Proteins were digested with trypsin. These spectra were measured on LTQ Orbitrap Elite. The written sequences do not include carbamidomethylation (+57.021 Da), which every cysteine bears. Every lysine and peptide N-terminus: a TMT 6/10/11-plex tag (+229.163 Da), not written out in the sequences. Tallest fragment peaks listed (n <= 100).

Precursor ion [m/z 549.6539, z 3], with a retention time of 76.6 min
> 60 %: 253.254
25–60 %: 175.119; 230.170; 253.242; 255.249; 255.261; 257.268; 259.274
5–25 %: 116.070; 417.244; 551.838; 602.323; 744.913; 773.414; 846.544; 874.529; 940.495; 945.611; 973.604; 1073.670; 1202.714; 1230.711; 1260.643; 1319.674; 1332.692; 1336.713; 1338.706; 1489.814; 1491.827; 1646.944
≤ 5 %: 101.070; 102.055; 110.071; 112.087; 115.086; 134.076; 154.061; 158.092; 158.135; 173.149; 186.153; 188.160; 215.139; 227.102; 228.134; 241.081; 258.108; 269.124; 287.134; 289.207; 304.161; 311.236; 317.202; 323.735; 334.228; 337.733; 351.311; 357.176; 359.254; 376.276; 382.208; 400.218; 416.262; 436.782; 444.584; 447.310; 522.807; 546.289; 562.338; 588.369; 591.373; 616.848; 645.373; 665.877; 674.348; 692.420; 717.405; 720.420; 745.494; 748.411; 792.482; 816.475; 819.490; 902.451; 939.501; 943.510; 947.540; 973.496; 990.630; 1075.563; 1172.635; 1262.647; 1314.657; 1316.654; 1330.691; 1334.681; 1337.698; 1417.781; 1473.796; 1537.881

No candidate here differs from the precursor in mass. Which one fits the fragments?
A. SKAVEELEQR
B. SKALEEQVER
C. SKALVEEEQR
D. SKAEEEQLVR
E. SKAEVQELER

Choice E (SKAEVQELER).

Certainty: 99%
Annotated peaks:
101.07  Imm-Q
102.06  Imm-E
112.09  Imm-R-NH3
158.09  y1-NH3+
175.12  y1+
230.17  intact tag
287.13  y2-NH3+
289.21  a1+
304.16  y2+
317.20  b1+
337.73  b2++
400.22  y3-NH3+
417.24  y3+
546.29  y4+
665.88  y9++
674.35  y5+
745.49  b3+
773.41  y6+
846.54  a4+
874.53  b4+
902.45  y7+
945.61  a5+
973.50  y8+
973.60  b5+
1202.71  a7+
1230.71  b7+
1646.94  p+